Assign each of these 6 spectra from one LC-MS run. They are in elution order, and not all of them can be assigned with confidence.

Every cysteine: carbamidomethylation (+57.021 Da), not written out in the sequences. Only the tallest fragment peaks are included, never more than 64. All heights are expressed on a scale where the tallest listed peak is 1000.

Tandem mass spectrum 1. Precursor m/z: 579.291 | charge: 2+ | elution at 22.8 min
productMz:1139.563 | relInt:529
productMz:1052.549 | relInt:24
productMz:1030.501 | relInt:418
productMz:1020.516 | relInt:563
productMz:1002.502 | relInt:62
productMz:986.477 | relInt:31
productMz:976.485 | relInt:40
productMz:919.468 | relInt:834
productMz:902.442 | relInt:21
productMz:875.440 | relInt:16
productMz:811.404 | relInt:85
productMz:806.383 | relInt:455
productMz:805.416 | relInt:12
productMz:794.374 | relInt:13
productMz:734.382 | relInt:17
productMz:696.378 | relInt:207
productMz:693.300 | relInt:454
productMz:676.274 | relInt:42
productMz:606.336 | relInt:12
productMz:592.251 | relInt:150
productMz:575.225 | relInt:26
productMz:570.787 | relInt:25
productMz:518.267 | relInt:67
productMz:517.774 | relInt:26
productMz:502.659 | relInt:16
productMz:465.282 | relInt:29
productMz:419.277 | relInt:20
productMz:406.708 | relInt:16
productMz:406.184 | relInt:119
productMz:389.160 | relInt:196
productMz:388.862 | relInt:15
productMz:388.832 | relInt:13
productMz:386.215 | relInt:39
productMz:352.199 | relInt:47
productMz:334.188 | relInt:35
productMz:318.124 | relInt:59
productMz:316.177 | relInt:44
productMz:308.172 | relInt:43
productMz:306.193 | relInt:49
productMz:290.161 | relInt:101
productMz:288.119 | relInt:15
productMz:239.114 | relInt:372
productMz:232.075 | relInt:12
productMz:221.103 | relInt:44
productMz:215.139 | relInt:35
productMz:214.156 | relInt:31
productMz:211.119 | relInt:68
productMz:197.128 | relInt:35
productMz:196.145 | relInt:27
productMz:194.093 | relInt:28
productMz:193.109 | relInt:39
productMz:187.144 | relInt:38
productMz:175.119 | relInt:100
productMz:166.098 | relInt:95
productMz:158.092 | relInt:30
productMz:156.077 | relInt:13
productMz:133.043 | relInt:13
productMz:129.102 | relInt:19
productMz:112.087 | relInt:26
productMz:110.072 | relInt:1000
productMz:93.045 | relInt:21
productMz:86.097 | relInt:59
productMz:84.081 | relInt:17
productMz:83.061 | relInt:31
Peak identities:
  175.119 y_1 +R
  406.184 y_3 +AC
  592.251 y_5 +GE
  693.300 y_6 +T
  806.383 y_7 +I
  919.468 y_8 +L
  1020.516 y_9 +T
  239.114 b_2 +HT
  352.199 b_3 +L
  465.282 b_4 +I
  158.092 y_1-17
  318.124 y_2-17
  389.160 y_3-17
  575.225 y_5-17
  288.119 y_5-17(2+)
  676.274 y_6-17
  902.442 y_8-17
  1002.502 y_9-18
  221.103 b_2-18
  334.188 b_3-18
  734.382 b_7-18
  805.416 b_8-18
  211.119 a_2
  187.144 int(TL-28)
  197.128 int(TL-18)
  215.139 int(TL)
  232.075 int(AC)
  86.097 Imm-L/I
  110.072 Imm-H
  112.087 Imm-R-17
  133.043 Imm-C(cam)
Proposed peptide: HTLITGEACR
ID confidence: near certain, 99%

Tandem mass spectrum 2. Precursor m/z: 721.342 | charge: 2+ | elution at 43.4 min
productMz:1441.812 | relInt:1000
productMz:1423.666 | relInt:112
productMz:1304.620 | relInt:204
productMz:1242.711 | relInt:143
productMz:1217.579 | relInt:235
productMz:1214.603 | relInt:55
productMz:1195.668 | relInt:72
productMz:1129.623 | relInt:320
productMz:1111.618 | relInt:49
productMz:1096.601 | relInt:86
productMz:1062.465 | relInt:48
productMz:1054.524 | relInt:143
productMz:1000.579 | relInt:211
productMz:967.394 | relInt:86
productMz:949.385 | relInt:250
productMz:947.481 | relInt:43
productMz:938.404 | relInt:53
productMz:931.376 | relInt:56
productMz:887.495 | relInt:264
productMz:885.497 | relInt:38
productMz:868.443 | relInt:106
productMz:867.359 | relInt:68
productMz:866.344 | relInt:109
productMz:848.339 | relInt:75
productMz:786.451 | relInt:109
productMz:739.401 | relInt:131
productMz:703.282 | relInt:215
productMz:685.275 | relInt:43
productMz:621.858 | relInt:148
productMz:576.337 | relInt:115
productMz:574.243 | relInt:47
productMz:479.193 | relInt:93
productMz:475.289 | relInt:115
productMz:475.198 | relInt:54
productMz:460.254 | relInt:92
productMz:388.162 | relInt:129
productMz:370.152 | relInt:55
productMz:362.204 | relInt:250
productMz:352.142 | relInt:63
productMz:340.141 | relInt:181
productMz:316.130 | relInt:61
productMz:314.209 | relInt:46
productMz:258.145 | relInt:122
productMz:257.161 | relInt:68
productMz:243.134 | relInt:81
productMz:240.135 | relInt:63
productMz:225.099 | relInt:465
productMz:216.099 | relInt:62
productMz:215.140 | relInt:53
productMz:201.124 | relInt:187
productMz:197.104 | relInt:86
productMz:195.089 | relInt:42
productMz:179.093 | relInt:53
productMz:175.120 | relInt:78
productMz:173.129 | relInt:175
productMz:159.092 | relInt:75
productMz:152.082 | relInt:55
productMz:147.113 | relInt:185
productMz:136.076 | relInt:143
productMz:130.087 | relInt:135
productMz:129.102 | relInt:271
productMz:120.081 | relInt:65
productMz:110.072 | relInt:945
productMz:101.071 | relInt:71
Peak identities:
  147.113 y_1 +K
  362.204 y_3 +SQ
  475.289 y_4 +L
  576.337 y_5 +T
  739.401 y_6 +Y
  868.443 y_7 +E
  1054.524 y_8 +W
  1217.579 y_9 +Y
  1304.620 y_10 +S
  225.099 b_2 +HS
  388.162 b_3 +Y
  574.243 b_4 +W
  703.282 b_5 +E
  352.142 b_5(2+)
  866.344 b_6 +Y
  967.394 b_7 +T
  129.102 y_1-18
  130.087 y_1-17
  257.161 y_2-18
  258.145 y_2-17
  370.152 b_3-18
  685.275 b_5-18
  848.339 b_6-18
  949.385 b_7-18
  475.198 b_7-18(2+)
  1062.465 b_8-18
  197.104 a_2
  215.140 int(TL)
  216.099 int(SQ)
  316.130 int(WE)
  479.193 int(YWE)
  101.071 Imm-Q
  110.072 Imm-H
  136.076 Imm-Y
  159.092 Imm-W
Proposed peptide: HSYWEYTLSQK
ID confidence: near certain, 99%
Probably mixed in: SLLELTGRPEVTK (2+), giving b_2 201.124, b_3 314.209, y_7 786.451, y_8 887.495, y_9 1000.579, b_10 1096.601, y_10 1129.623, b_11 1195.668, y_11 1242.711

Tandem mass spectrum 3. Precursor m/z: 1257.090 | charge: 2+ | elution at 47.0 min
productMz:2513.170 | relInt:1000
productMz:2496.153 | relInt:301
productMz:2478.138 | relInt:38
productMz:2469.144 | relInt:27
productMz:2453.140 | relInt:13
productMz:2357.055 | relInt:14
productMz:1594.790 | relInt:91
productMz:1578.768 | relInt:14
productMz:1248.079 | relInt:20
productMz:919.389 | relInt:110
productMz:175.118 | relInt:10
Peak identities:
  175.118 y_1 +R
  919.389 y_8
  2357.055 y_22
  1594.790 b_15
  1248.079 precursor-18(2+)
  2513.170 precursor
Proposed peptide: RPYFIIGNATTASSDGNNCPAMR
ID confidence: toss-up, 60%

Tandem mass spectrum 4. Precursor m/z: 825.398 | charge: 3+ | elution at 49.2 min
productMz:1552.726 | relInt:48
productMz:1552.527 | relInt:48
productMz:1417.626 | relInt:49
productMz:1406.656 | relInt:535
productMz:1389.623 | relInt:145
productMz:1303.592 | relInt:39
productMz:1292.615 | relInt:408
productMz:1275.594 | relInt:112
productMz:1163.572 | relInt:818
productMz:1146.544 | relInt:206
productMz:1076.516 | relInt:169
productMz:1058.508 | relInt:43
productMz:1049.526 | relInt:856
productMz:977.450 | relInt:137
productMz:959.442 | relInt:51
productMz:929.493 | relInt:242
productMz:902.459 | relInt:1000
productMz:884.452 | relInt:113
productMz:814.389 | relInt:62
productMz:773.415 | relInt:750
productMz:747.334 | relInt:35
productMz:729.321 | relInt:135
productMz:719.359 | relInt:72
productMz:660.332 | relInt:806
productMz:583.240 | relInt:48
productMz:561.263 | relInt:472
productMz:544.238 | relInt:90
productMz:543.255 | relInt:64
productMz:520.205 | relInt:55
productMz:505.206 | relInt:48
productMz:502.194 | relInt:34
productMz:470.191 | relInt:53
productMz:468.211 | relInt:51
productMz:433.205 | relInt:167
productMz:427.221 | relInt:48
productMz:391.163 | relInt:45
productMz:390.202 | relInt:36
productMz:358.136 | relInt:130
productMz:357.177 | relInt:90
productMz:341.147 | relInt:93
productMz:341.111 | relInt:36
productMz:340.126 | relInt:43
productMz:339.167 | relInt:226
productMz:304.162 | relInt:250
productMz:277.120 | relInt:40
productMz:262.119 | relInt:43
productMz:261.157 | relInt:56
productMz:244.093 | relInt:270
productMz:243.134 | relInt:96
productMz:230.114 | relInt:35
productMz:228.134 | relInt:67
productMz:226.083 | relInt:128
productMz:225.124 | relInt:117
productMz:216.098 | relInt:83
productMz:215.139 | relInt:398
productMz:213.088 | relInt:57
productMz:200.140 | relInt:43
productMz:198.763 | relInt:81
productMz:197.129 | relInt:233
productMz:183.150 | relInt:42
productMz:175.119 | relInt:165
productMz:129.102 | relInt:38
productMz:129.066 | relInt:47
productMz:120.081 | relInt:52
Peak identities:
  261.157 y_2 +NK
  390.202 y_3 +E
  719.359 y_6 +SEI
  929.493 y_8 +PI
  228.134 b_2 +NL
  357.177 b_7(2+)
  814.389 b_8 +T
  977.450 b_9 +Y
  1076.516 b_10 +V
  129.102 y_1-18
  339.167 b_4-17
  959.442 b_9-18
  1058.508 b_10-18
  200.140 a_2
Proposed peptide: NLGAYHGTYVPDQEPISEIENK
ID confidence: very likely, 90%
Probably mixed in: EINENFEIVQEER (2+), giving y_1 175.119, b_2 243.134, y_2 304.162, y_3 433.205, y_4 561.263, y_5 660.332, b_6 747.334, y_6 773.415, y_7 902.459, y_8 1049.526, y_9 1163.572, y_10 1292.615, y_11 1406.656

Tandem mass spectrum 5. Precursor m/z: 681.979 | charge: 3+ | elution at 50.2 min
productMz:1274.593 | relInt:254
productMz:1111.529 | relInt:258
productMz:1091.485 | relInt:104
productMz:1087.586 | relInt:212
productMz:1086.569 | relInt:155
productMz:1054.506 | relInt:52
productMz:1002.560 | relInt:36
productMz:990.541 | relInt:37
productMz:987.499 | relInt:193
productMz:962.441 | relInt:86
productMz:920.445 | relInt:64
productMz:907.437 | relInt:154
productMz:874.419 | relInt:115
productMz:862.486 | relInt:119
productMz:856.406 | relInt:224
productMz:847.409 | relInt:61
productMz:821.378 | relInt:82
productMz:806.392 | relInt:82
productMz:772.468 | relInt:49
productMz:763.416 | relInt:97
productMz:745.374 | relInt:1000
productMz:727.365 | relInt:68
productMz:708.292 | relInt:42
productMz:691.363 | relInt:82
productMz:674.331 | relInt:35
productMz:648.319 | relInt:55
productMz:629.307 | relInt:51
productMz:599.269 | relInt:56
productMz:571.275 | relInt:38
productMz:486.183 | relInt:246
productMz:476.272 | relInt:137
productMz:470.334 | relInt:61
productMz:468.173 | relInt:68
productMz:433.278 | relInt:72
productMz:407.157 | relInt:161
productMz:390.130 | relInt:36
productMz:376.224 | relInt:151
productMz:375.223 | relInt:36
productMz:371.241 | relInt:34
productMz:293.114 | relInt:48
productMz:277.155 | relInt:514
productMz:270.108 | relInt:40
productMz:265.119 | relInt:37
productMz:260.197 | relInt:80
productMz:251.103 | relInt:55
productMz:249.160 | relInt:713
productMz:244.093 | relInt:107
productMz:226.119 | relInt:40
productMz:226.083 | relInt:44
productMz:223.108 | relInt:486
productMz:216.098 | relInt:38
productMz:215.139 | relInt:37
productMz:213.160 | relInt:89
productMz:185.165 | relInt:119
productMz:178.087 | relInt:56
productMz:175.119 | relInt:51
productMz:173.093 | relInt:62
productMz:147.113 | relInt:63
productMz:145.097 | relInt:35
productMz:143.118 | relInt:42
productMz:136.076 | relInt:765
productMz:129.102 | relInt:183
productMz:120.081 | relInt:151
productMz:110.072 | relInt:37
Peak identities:
  147.113 y_1 +K
  433.278 y_4 +TGK
  691.363 y_6 +EE
  806.392 y_7 +D
  907.437 y_8 +T
  1054.506 y_9 +F
  1111.529 y_10 +G
  1274.593 y_11 +Y
  251.103 b_2 +SY
  129.102 y_1-18
  674.331 y_6-17
  223.108 a_2
  407.157 int(YNE)
  120.081 Imm-F
  136.076 Imm-Y
Proposed peptide: SYNEYIYGFTDEETGKK
ID confidence: near certain, 99%
Probably mixed in: YIVIEPGDTDLK (2+), giving y_2 260.197, b_2 277.155, y_3 375.223, b_3 376.224, y_4 476.272, y_6 648.319, y_7 745.374, y_8 874.419, y_9 987.499, y_10 1086.569

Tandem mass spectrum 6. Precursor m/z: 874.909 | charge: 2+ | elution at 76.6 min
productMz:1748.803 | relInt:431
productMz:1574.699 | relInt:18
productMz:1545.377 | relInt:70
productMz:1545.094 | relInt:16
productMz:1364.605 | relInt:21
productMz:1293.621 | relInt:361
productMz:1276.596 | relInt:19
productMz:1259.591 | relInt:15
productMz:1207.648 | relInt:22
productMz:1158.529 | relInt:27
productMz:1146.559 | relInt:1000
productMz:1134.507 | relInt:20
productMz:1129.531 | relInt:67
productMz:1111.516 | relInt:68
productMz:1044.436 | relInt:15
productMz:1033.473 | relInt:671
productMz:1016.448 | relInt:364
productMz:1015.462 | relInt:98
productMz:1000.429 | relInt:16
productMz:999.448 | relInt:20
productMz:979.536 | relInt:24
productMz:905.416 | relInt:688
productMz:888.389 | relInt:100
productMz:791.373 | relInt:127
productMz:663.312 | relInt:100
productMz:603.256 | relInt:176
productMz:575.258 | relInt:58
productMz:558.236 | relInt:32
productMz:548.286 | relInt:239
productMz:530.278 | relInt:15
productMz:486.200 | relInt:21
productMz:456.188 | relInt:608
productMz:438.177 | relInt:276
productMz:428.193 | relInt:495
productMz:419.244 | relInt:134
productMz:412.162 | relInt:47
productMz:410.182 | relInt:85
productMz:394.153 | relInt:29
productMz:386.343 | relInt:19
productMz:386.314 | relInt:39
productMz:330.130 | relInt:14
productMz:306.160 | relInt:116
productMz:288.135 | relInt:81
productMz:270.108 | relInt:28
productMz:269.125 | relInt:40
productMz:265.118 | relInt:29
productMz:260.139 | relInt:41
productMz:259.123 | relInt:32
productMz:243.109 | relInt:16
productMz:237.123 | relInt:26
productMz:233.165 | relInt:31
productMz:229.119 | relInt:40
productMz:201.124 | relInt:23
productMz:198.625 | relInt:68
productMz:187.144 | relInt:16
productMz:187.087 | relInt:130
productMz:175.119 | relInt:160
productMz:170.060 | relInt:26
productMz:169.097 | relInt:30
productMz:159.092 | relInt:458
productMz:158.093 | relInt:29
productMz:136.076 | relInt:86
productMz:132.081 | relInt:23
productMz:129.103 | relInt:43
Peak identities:
  175.119 y_1 +R
  306.160 y_2 +M
  419.244 y_3 +L
  548.286 y_4 +E
  663.312 y_5 +D
  791.373 y_6 +Q
  905.416 y_7 +N
  1033.473 y_8 +Q
  1146.559 y_9 +L
  1293.621 y_10 +F
  270.108 b_3 +[Gln->pyro-Glu]-QGT
  456.188 b_4 +W
  603.256 b_5 +F
  1574.699 b_13
  158.093 y_1-17
  530.278 y_4-18
  888.389 y_7-17
  1015.462 y_8-18
  1016.448 y_8-17
  1129.531 y_9-17
  1276.596 y_10-17
  438.177 b_4-18
  428.193 a_4
  575.258 a_5
  1748.803 precursor
  243.109 int(QN)
  260.139 int(TW-28)
  288.135 int(TW)
  159.092 Imm-W
Proposed peptide: [Gln->pyro-Glu]-QGTWFLQNQDELMR
ID confidence: near certain, 99%

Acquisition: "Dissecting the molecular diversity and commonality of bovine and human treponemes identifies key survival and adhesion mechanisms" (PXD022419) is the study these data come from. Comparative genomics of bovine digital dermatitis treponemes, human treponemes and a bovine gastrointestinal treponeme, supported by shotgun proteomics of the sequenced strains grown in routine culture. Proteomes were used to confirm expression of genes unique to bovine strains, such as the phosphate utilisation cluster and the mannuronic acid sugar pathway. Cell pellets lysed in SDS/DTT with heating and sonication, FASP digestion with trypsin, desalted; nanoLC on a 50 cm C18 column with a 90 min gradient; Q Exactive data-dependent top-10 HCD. Protein cleavage by trypsin. The spectra were recorded on Q Exactive.